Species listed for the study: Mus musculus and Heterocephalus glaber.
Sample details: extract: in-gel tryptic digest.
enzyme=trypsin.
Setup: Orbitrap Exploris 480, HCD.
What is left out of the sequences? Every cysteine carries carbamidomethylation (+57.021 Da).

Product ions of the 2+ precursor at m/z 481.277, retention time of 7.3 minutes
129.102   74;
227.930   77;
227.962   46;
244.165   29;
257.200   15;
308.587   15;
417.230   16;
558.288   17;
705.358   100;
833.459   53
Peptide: KKFAENPK (99%)
Mods: none; Elemental formula: C44H72N12O12; Calculated monoisotopic mass: 960.5393 Da; Explained intensity: 69%; Bond coverage: 4 of 7; Order not shown by the fragments: A4-N6, P7-K8
Labelled peaks: 129.102 = y1-H2O, 244.165 = y2, 257.200 = b2, 417.230 = y7^2, 558.288 = y5, 705.358 = y6, 833.459 = y7